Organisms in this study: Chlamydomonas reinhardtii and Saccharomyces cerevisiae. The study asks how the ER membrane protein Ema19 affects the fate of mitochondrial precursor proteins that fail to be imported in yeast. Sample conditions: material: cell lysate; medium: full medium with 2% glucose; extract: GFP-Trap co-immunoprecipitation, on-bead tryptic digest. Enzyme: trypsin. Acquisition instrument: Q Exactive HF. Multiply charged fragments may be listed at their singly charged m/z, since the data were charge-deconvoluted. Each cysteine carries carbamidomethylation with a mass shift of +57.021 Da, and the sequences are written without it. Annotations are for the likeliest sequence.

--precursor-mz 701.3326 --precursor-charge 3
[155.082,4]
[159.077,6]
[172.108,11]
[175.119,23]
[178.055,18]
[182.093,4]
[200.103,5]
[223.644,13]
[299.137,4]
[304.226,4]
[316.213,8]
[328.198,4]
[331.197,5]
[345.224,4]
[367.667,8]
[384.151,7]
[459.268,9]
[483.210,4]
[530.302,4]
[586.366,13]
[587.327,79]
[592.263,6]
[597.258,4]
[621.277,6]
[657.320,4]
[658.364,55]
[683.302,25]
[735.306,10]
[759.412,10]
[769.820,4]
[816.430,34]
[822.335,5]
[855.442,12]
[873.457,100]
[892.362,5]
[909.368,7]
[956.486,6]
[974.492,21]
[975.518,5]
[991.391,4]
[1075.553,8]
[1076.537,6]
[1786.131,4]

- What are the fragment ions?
  * 175.119 = y1 +R
* 345.224 = y3 +GI
* 459.268 = y4 +N
* 530.302 = y5 +A
* 587.327 = y6 +G
* 658.364 = y7 +A
* 759.412 = y8 +T
* 816.430 = y9 +G
* 873.457 = y10 +G
* 974.492 = y11 +T
* 1075.553 = y12 +T
* 200.103 = b2 +QA
* 328.198 = y3-NH3
* 855.442 = y10-H2O
* 956.486 = y11-H2O
* 182.093 = b2-H2O
* 384.151 = b4-H2O
* 735.306 = b7-NH3
* 367.667 = b7-H2O++
* 822.335 = b8-NH3
* 909.368 = b9-NH3
* 172.108 = a2
* 159.077 = AS internal

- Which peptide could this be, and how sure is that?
  1) QASDVHNSSTTTGGTAGANGIR (confidence 99%)

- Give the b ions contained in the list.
  b2.

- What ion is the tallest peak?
  m/z 873.457 is y10: the last 10 residues (GGTAGANGIR), charge 1+.